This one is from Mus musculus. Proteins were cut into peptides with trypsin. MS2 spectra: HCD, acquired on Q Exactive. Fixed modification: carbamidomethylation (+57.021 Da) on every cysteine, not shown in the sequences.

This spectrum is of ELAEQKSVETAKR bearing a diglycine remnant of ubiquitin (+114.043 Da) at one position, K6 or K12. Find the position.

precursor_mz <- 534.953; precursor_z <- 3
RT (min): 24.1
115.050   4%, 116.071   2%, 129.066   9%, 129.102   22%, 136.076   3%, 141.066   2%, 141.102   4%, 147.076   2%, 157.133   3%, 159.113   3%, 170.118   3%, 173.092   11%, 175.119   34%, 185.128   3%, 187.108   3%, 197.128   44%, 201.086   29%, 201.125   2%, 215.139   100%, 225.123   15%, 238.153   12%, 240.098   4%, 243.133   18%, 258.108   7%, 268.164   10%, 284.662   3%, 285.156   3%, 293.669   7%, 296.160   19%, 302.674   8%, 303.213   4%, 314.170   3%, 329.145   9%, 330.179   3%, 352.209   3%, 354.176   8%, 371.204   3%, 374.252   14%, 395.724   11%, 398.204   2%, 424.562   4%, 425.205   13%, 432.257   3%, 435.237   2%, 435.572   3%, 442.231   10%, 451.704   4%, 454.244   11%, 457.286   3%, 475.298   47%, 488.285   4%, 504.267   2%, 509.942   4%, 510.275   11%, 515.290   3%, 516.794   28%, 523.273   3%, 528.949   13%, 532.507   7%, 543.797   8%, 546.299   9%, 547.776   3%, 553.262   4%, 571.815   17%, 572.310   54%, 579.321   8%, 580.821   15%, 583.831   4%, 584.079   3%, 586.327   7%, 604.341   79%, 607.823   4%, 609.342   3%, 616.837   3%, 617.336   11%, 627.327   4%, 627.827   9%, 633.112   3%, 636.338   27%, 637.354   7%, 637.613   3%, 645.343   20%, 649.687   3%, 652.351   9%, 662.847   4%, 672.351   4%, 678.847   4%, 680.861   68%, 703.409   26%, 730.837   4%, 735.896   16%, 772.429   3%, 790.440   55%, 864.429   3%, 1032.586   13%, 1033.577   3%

It is on K6, making the peptide ELAEQK[GG]SVETAKR. There is a fit between y4 at 475.298, y5 at 604.341 and y7 at 790.440 and K6, and none between y4 at 475.298, y5 at 604.341 and y7 at 790.440 and K12.

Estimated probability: 0.99
Fragment ions:
y1 175.119
y2 303.213
y3 374.252
y4 475.298
y4++ 238.153
y5 604.341
y5++ 302.674
y6 703.409
y6++ 352.209
y7 790.440
y7++ 395.724
y8 1032.586
y8++ 516.794
y9++ 580.821
y10++ 645.343
y11++ 680.861
y11+++ 454.244
b2 243.133
b3 314.170
y4-H2O 457.286
y5-H2O 586.327
y5-H2O++ 293.669
y7-H2O 772.429
y9-H2O++ 571.815
y9-NH3++ 572.310
y10-H2O++ 636.338
y11-NH3++ 672.351
b2-H2O 225.123
b3-H2O 296.160
b4-H2O 425.205
b5-H2O 553.262
b6-H2O++ 398.204
a2 215.139
prec-H2O+++ 528.949
int(LA-CO) 157.133
int(SV-CO) 159.113
int(TA) 173.092
int(LA) 185.128
int(SV) 187.108
int(AE) 201.086
int(EQ-H2O) 240.098
int(EQ) 258.108
int(AEQ) 329.145
int(K[GG]S) 330.179
int(QK[GG]) 371.204
int(LAEQ) 442.231